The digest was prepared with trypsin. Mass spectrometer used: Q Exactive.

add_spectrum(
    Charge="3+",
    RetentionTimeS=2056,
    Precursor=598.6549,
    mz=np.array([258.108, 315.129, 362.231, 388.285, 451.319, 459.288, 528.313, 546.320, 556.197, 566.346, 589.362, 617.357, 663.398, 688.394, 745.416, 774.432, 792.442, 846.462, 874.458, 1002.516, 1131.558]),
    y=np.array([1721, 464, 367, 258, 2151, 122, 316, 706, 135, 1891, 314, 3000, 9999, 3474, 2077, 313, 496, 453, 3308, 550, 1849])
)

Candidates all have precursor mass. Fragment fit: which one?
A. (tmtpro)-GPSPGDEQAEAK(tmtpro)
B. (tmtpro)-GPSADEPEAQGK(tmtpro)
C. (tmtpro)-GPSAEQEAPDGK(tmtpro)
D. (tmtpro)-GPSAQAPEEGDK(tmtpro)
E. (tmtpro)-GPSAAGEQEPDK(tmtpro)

Answer: E ((tmtpro)-GPSAAGEQEPDK(tmtpro)).

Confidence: 0.99
Marked peaks:
- 258.108: internal EQ
- 315.129: internal GEQ
- 362.231: b1
- 451.319: y1
- 459.288: b2
- 528.313: b3-H2O
- 546.320: b3
- 566.346: y2
- 589.362: a4
- 617.357: b4
- 663.398: y3
- 688.394: b5
- 745.416: b6
- 774.432: y4-H2O
- 792.442: y4
- 846.462: a7
- 874.458: b7
- 1002.516: b8
- 1131.558: b9